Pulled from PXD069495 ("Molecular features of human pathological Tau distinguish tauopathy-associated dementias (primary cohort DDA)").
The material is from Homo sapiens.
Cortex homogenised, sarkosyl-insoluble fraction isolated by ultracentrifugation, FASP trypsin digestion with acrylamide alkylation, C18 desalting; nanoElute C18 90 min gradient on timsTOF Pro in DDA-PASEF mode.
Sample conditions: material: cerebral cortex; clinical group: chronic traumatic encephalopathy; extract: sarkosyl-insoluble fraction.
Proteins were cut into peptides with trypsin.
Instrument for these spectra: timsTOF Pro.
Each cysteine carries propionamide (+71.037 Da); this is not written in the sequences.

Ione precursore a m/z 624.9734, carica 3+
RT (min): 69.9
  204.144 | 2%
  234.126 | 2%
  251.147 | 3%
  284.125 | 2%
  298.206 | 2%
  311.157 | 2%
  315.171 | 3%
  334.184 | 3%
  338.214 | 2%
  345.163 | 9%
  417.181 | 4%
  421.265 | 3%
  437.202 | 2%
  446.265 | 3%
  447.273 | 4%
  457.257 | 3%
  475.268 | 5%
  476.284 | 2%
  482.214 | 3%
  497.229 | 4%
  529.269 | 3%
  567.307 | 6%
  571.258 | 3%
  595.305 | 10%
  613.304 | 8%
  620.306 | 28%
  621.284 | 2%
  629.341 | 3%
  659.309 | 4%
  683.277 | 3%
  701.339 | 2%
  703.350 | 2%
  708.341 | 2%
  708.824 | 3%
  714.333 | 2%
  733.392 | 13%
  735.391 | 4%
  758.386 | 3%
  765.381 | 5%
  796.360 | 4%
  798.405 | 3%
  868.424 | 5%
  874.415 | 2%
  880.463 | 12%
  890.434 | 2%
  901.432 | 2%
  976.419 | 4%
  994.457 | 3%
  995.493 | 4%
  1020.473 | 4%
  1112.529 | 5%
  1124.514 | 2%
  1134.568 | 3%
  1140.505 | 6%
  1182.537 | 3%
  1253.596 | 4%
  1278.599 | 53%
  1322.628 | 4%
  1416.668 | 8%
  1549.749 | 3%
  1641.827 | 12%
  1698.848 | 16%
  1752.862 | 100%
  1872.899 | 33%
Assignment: CGILHPGEDFLCLEGK
Reliability: possible
Not ruled out: CGIIHPGEDFLCLEGK (possible)
I/L variants: identical fragment masses.
Measured neutral mass: 1871.898 Da
Ion assignments for the leading candidate: 284.125 [int PGE], 315.171 [y3-18], 345.163 [b3], 417.181 [int CLE], 446.265 [y4], 497.229 [b9^2], 567.307 [a5], 595.305 [b5], 620.306 [y5], 659.309 [int PGEDFL], 708.341 [y12^2], 714.333 [b12^2], 733.392 [y6], 880.463 [y7], 995.493 [y8], 1112.529 [a10], 1124.514 [y9], 1140.505 [b10], 1253.596 [b11], 1278.599 [y11], 1641.827 [y14], 1698.848 [y15], 1872.899 [p]